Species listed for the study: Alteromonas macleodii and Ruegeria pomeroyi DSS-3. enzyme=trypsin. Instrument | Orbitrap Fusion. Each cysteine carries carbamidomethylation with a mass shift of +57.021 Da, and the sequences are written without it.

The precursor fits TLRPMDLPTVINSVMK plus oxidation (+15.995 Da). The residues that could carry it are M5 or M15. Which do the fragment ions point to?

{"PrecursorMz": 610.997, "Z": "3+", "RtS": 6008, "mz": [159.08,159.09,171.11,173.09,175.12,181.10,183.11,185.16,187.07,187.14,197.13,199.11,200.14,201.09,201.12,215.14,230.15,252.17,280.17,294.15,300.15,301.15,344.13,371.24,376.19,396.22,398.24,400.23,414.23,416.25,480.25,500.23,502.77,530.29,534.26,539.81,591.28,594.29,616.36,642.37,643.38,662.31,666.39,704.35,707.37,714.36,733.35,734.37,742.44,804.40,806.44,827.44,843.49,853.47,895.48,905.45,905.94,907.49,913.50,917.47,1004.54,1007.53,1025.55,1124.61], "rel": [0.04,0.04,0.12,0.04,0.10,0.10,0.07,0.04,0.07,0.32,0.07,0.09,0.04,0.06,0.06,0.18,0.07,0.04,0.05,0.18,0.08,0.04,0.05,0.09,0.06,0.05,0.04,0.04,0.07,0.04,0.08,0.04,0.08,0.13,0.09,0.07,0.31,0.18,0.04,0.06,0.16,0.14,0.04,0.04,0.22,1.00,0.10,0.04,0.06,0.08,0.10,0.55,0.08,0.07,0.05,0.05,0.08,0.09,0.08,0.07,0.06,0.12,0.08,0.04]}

Localization to M15 is in line with y6 at 707.37, b6 at 714.36 and b7 at 827.44; localization to M5 is not. M15 is the modified position, so the peptide reads TLRPMDLPTVINSVM[+15.9949]K.

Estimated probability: 99%
Identified fragments:
y2	294.15
y4	480.25
y5	594.29
y6	707.37
y7	806.44
y8	907.49
y9	1004.54
y9 2+	502.77
b2	215.14
b3	371.24
b6	714.36
b7	827.44
b7 2+	414.23
b9	1025.55
b10	1124.61
y2-CH4SO	230.15
y3-NH3	376.19
y4-CH4SO	416.25
y5-CH4SO	530.29
y6-CH4SO	643.38
y7-CH4SO	742.44
y8-CH4SO	843.49
b2-H2O	197.13
b9-H2O	1007.53
a2	187.14
int(PT-CO)	171.11
int(PT-H2O)	181.10
int(TV-H2O)	183.11
int(PT)	199.11
int(TV)	201.12
int(PMD)	344.13
int(RPMD)	500.23
Probably co-isolated: LTAGALDLTGLAAAGGTGSGR, charge 3, m/z 610.66; its peaks: y1 175.12, y6 534.26, y7 591.28, y10 804.40, b10 913.50